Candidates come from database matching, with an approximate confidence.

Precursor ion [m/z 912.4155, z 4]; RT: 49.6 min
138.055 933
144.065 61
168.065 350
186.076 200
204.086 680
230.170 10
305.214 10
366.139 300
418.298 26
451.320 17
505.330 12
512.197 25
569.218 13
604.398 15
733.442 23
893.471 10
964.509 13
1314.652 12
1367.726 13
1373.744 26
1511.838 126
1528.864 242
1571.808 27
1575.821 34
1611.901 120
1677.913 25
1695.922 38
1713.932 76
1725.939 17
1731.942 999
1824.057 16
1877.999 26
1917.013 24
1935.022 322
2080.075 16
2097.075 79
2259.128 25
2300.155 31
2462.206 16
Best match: [+304.2071]-LSVEC[+57.0215]ANK[+304.2071], glycosylated (about 2118 Da of glycan, composition uncertain)
Certainty: 0.90
Precursor neutral mass: 3645.633 Da
Peak assignments: y1 at 451.320, b1 at 418.298, b2 at 505.330, b3 at 604.398, b4 at 733.442, b5 at 893.471, b6 at 964.509, HexNAc fragment at 138.055, HexNAc fragment at 144.065, HexNAc-2H2O at 168.065, HexNAc-H2O at 186.076, HexNAc at 204.086, HexHexNAc at 366.139, HexHexNAcFuc at 512.197, Y0 at 1528.864, Y1 at 1731.942, Y1+Fuc at 1877.999, Y2 at 1935.022, Y3 at 2097.075, Y4 at 2259.128, tag ion at 305.214

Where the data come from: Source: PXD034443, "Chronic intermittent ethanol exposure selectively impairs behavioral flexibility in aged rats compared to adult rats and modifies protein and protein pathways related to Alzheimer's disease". Sample: Rattus norvegicus. Sample details: material: hippocampus; time: young adult (8 weeks old at start); tmt mix: ethanol gavage and water gavage rats; fraction: 2. Protein digestion was performed with trypsin. Acquisition instrument: Q Exactive HF.